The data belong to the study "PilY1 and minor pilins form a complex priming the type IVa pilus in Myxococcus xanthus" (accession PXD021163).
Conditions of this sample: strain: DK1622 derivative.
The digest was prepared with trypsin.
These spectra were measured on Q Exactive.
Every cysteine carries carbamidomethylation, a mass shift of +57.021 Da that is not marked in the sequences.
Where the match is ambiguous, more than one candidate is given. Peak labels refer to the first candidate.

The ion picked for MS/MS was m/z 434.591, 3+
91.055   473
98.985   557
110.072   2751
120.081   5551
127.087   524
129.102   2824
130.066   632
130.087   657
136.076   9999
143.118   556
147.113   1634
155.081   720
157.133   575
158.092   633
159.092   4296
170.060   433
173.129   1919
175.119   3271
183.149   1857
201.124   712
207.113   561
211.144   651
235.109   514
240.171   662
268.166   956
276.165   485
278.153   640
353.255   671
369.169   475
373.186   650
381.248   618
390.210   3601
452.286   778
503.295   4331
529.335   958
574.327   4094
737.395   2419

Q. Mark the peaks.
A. 175.119 is y1 +R; 276.165 is y2 +T; 390.210 is y3 +N; 503.295 is y4 +L; 574.327 is y5 +A; 737.395 is y6 +Y; 268.166 is b3 +IGP; 381.248 is b4 +I; 158.092 is y1-NH3; 373.186 is y3-NH3; 143.118 is a2; 240.171 is a3; 353.255 is a4; 127.087 is int(GP-CO); 155.081 is int(GP); 183.149 is int(PI-CO); 207.113 is int(AY-CO); 211.144 is int(PI); 235.109 is int(AY); 136.076 is imm. Y

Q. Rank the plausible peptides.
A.
1. IGPILAYALNTR	confident

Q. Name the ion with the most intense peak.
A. For m/z 136.076, the assignment is imm. Y: the immonium ion of tyrosine.